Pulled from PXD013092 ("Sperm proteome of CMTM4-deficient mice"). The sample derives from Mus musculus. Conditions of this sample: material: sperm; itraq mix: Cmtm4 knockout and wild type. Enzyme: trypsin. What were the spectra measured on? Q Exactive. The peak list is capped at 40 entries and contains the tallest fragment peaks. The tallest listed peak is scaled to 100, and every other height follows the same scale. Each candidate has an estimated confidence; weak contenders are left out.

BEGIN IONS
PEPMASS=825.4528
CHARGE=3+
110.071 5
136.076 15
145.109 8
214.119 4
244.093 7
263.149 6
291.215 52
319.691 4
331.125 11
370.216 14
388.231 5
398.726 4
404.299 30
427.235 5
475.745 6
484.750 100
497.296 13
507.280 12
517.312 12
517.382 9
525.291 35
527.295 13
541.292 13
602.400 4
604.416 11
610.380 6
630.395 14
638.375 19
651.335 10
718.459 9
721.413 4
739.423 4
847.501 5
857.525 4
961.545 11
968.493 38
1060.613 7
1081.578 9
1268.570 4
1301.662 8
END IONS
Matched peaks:
110.071  immonium H
136.076  immonium Y
145.109  cleaved tag
214.119  int. VN
244.093  int. NE
263.149  b(4)^2+
291.215  y(1)
319.691  b(5)^2+
331.125  int. ENS
370.216  b(6)^2+
388.231  b(3)
398.726  b(7)^2+
404.299  y(2)
427.235  b(8)^2+
475.745  b(9)-18^2+
484.750  b(9)^2+
497.296  a(4)
507.280  b(4)-18
517.382  y(3)
525.291  b(4)
541.292  b(10)^2+
604.416  y(4)
610.380  a(5)
638.375  b(5)
651.335  b(12)^2+
718.459  y(5)
721.413  b(6)-18
739.423  b(6)
847.501  y(6)
961.545  y(7)
968.493  b(9)
1060.613  y(8)
1081.578  b(10)
1301.662  b(12)
Candidate sequences:
1) [iTRAQ4plex]-VGSHITGGDIYGIVNENSLIK[iTRAQ4plex] - 99%
Mods: an iTRAQ 4-plex tag on the N-terminus and an iTRAQ 4-plex tag on K21
Chemical formula: C104[13C]6H180N28[15N]2O34
Precursor error: -2.2 ppm
Share of listed intensity explained: 91%
Bond coverage: 17 of 20
Protein match: V-type proton ATPase catalytic subunit A (Atp6v1a, P50516)
Residues: 143-163
Organism: Mus musculus
Order not shown by the fragments: V1-S3, Y11-G12